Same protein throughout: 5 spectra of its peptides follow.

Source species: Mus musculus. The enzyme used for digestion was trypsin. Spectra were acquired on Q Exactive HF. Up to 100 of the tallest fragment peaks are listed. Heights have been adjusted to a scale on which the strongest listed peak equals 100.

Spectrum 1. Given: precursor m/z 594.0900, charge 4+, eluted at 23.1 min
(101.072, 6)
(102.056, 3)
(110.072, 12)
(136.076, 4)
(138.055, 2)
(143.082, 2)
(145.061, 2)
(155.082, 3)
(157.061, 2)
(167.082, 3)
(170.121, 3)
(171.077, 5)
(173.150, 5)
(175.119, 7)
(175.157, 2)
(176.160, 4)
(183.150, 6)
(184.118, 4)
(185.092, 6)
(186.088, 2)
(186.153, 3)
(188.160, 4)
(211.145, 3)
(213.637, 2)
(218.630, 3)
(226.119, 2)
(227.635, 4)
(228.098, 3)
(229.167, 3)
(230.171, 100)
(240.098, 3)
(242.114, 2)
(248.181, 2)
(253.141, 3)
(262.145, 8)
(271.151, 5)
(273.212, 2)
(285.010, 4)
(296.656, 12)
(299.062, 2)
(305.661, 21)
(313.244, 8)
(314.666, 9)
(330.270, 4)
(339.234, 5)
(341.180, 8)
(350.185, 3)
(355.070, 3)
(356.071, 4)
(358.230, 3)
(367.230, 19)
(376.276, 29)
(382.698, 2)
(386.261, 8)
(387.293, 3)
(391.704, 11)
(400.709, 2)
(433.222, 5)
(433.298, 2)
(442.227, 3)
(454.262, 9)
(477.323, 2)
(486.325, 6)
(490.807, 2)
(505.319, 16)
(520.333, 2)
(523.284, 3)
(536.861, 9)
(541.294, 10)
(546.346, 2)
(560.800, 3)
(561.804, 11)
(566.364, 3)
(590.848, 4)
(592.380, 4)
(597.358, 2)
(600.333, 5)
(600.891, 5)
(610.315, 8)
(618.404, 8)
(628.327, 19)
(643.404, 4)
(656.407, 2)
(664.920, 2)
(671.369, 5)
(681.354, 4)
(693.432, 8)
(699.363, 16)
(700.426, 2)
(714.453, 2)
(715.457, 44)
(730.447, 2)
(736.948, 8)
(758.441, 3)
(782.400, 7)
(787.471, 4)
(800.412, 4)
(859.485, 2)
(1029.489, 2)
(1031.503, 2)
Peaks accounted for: 101.072: imm Q; 102.056: imm E; 110.072: imm H; 145.061: int(SG); 183.150: int(PL-CO); 184.118: b1++; 186.088: int(GQ); 211.145: int(PL); 218.630: b2-H2O++; 227.635: b2++; 230.171: whole tag; 262.145: b3-H2O++; 271.151: b3++; 305.661: b4-H2O++; 314.666: b4++; 339.234: a1; 341.180: b5-H2O++; 350.185: b5++; 358.230: y4++; 367.230: b1; 376.276: y1; 391.704: b6-H2O++; 400.709: b6++; 442.227: b7-H2O++; 454.262: b2; 486.325: int(QK(tmt)); 505.319: y2; 523.284: b3-H2O; 536.861: y5++; 541.294: b3; 592.380: y6-NH3++; 600.333: a4; 600.891: y6++; 610.315: b4-H2O; 618.404: y3; 628.327: b4; 656.407: y7-NH3++; 664.920: y7++; 671.369: a5; 681.354: b5-H2O; 693.432: y8++; 699.363: b5; 715.457: y4; 736.948: y9++; 782.400: b6-H2O; 787.471: y10++; 800.412: b6
Sequence: (tmt)-HSSSATTSGQQK(tmt)PLEK(tmt) (high)

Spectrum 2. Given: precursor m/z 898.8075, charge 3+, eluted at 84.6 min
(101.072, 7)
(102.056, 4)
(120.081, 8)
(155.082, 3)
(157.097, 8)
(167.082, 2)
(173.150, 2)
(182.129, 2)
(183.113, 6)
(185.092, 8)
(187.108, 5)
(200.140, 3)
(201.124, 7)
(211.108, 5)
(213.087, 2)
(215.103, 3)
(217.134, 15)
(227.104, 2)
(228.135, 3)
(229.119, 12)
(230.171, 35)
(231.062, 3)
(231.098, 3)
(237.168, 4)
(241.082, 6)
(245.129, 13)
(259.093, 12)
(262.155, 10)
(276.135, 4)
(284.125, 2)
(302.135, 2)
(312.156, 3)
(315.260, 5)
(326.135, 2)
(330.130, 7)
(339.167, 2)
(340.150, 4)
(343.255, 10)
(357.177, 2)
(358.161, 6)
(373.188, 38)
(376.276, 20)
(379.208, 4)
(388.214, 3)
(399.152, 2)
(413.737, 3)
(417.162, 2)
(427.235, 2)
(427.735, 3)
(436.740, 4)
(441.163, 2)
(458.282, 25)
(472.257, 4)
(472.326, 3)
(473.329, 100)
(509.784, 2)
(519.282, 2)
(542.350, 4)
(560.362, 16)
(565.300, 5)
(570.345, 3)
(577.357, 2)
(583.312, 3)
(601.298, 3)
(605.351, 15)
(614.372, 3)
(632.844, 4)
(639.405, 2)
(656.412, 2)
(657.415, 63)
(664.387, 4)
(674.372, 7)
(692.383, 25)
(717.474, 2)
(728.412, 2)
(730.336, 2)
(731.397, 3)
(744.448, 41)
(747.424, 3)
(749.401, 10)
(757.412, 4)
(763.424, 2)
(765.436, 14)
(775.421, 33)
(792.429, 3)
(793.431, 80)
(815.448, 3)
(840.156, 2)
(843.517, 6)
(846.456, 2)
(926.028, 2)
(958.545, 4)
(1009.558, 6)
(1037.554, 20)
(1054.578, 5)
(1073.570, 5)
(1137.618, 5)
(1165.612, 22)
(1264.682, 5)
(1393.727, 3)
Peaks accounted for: 101.072: imm Q; 102.056: imm E; 120.081: imm F; 157.097: int(SP-CO); 167.082: int(SP-H2O); 185.092: int(SP); 187.108: int(VS); 200.140: int(QV-CO); 201.124: int(VE-CO); 211.108: int(VE-H2O); 215.103: int(VD); 217.134: int(PF-CO); 228.135: int(QV); 229.119: int(VE); 230.171: whole tag; 231.062: int(DD); 231.098: int(EE-CO); 237.168: y2++; 241.082: int(EE-H2O); 245.129: int(PF); 259.093: int(EE); 276.135: int(FQ); 284.125: int(DVS-H2O); 302.135: int(DVS); 315.260: a1; 330.130: int(VDD); 339.167: int(QVE-H2O); 340.150: int(VEE-H2O); 343.255: b1; 357.177: int(QVE); 358.161: int(VEE); 373.188: int(PFQ); 376.276: y1; 417.162: int(DDVS); 458.282: b2; 472.257: int(PFQV); 473.329: y2; 542.350: y3-H2O; 560.362: y3; 577.357: a3; 601.298: int(PFQVE); 605.351: b3; 639.405: y4-H2O; 657.415: y4; 664.387: a4; 674.372: b4-H2O; 692.383: b4; 744.448: y5; 765.436: a5; 775.421: b5-H2O; 793.431: b5; 843.517: y6; 958.545: y7; 1009.558: a7; 1037.554: b7; 1073.570: y8; 1137.618: a8; 1165.612: b8; 1264.682: b9; 1393.727: b10
Sequence: (tmt)-IDFSTPFQVEEVDDVSPSPK(tmt) (high)

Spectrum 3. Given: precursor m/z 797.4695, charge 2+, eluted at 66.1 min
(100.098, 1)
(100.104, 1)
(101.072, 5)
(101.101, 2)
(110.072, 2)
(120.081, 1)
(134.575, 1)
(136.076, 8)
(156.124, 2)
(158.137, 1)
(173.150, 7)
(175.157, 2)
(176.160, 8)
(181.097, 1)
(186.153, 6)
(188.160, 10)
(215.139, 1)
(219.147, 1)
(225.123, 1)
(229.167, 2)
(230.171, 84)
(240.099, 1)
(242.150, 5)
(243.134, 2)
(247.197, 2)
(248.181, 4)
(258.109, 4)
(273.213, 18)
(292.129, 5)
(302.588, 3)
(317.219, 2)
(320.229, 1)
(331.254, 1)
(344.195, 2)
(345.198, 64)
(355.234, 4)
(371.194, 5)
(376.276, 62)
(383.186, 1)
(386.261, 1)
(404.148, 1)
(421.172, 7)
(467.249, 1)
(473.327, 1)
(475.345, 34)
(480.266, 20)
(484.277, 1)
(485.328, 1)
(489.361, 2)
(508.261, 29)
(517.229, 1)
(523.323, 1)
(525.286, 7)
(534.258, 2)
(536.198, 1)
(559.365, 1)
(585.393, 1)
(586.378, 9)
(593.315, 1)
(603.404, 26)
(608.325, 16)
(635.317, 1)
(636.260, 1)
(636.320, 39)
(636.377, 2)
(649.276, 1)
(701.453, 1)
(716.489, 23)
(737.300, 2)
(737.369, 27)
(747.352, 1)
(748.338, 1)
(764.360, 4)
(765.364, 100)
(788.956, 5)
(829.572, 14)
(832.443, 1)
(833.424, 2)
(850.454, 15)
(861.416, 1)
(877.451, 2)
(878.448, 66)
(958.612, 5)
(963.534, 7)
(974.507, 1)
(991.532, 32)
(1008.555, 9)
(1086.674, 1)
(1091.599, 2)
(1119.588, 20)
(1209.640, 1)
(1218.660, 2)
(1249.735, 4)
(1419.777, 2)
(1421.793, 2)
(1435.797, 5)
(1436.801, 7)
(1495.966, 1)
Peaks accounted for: 101.072: imm Q; 136.076: imm Y; 215.139: int(EL-CO); 225.123: int(EL-H2O); 230.171: whole tag; 240.099: int(QE-H2O); 242.150: int(LQ); 243.134: int(EL); 258.109: int(QE); 292.129: int(YQ); 345.198: b1; 355.234: int(LLQ); 371.194: int(QEL); 376.276: y1; 421.172: int(YQE); 475.345: y2; 480.266: a2; 484.277: int(QELL); 508.261: b2; 534.258: int(YQEL); 585.393: y3-H2O; 586.378: y3-NH3; 603.404: y3; 608.325: a3; 636.320: b3; 716.489: y4; 737.369: a4; 747.352: b4-H2O; 748.338: b4-NH3; 765.364: b4; 788.956: parent-NH3++; 829.572: y5; 850.454: a5; 861.416: b5-NH3; 878.448: b5; 958.612: y6; 963.534: a6; 974.507: b6-NH3; 991.532: b6; 1086.674: y7; 1091.599: a7; 1119.588: b7; 1218.660: b8; 1249.735: y8
Sequence: (tmt)-DYQELLQVK(tmt) (high)

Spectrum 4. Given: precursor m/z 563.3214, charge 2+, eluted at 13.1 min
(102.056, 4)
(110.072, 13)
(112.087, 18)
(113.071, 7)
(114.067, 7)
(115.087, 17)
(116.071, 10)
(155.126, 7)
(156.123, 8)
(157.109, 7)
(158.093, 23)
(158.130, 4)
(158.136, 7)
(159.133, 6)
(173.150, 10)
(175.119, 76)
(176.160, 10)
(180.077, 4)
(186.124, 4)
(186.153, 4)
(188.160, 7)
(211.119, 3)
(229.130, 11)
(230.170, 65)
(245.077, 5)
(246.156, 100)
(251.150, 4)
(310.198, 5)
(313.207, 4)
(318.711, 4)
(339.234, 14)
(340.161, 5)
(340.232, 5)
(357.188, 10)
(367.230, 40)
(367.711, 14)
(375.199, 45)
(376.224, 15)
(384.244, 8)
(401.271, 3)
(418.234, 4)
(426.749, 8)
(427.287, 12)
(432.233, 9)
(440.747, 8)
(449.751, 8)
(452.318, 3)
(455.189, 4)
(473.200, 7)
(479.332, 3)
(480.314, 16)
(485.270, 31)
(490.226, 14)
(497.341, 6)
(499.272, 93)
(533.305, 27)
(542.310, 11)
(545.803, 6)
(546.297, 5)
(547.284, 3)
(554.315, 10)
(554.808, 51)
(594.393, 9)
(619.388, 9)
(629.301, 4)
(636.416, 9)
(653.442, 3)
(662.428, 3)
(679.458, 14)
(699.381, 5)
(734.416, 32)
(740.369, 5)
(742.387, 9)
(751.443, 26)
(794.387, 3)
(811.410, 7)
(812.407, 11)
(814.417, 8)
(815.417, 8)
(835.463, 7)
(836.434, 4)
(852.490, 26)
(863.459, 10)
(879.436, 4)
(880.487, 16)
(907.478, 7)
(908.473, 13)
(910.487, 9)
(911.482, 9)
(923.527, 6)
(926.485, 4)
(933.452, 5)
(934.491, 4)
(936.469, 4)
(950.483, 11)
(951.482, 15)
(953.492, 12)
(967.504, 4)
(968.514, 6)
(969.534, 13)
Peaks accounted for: 102.056: imm E; 110.072: imm H; 112.087: imm R-NH3; 157.109: y1-H2O; 158.093: y1-NH3; 175.119: y1; 229.130: y2-NH3; 230.170: whole tag; 245.077: int(DE); 246.156: y2; 339.234: a1; 357.188: y3-H2O; 367.230: b1; 367.711: b4-NH3++; 375.199: y3; 376.224: b4++; 432.233: b5-NH3++; 440.747: b5++; 452.318: a2; 473.200: y4-NH3; 480.314: b2; 490.226: y4; 554.315: parent-H2O++; 554.808: parent-NH3++; 619.388: b3-NH3; 629.301: y5-NH3; 636.416: b3; 734.416: b4-NH3; 742.387: y6-NH3; 751.443: b4; 852.490: a5; 863.459: b5-NH3; 880.487: b5; 934.491: b6-NH3
Sequence: (tmt)-HLRDEAR (high)

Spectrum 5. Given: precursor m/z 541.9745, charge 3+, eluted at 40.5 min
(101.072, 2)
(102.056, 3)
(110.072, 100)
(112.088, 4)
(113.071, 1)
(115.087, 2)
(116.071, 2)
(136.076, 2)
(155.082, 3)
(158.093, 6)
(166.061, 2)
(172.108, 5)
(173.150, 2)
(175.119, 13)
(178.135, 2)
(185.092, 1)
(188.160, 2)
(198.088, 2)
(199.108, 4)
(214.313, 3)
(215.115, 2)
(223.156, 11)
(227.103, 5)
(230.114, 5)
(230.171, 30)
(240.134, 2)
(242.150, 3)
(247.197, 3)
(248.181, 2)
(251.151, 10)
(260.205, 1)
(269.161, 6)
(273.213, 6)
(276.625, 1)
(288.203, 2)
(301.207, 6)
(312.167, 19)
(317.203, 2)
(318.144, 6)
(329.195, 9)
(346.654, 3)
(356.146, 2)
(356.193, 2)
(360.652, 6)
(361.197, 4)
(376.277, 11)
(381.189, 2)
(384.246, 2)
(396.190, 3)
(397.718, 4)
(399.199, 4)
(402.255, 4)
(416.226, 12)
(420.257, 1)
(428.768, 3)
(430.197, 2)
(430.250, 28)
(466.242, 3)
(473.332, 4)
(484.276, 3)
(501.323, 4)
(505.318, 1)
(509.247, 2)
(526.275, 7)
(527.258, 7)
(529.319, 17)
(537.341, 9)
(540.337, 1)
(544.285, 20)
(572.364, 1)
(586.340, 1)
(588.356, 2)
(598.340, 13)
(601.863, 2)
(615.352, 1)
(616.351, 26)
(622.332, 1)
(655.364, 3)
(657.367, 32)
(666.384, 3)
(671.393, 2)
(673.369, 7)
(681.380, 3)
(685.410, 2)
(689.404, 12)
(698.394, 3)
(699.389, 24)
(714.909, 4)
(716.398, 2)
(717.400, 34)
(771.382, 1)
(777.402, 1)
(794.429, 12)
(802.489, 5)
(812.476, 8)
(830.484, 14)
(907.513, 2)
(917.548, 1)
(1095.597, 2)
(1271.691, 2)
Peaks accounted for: 101.072: imm Q; 102.056: imm E; 110.072: imm H; 112.088: imm R-NH3; 155.082: int(PG); 158.093: y1-NH3; 175.119: y1; 185.092: int(SP); 215.115: y2-NH3; 223.156: int(IH-CO); 230.171: whole tag; 242.150: int(LQ); 251.151: int(IH); 273.213: a1; 301.207: b1; 312.167: y3-NH3; 329.195: y3; 397.718: y7++; 399.199: y4-NH3; 402.255: a2; 416.226: y4; 430.250: b2; 466.242: int(HLQS); 484.276: b7++; 501.323: a3; 526.275: y5-H2O; 527.258: y5-NH3; 529.319: b3; 544.285: y5; 588.356: a4; 598.340: b4-H2O; 616.351: b4; 657.367: y6; 689.404: a5; 699.389: b5-H2O; 716.398: b12-H2O++; 717.400: b5; 777.402: y7-NH3; 794.429: y7; 802.489: a6; 812.476: b6-H2O; 830.484: b6; 907.513: y8; 1095.597: y10
Sequence: (tmt)-AEVSTIHLQSPGR (high)

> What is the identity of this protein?
Synemin (Synm, Q70IV5).